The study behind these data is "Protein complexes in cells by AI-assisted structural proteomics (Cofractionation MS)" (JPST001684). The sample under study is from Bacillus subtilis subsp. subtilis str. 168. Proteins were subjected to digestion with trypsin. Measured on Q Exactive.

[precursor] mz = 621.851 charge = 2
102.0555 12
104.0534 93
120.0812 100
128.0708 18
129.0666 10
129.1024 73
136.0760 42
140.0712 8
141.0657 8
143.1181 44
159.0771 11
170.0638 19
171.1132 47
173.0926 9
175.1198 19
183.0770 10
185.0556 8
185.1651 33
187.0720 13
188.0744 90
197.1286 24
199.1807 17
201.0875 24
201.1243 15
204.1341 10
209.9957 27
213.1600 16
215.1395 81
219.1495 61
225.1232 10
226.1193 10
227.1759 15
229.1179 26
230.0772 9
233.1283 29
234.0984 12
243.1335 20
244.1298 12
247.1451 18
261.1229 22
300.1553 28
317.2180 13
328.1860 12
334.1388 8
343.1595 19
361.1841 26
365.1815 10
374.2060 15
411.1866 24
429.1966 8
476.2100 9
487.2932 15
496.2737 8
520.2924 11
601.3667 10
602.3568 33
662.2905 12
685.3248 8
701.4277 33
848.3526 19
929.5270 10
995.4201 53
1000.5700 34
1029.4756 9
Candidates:
#1 EIADIVGVQ[Deamidated]LGK, probability 95%
Monoisotopic mass: 1241.6867 Da; Matched intensity: 23%; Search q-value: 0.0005; Source protein: Ribose-phosphate pyrophosphokinase (prs, P14193); Residues: 24-35
Fragment annotation:
215.1395  a2
129.1024  y1-H2O
1000.5700  y10
701.4277  y7
602.3568  y6
411.1866  b4-H2O
243.1335  b2
317.2180  y3
102.0555  a1
204.1341  y2
929.5270  y9
225.1232  b2-H2O
429.1966  b4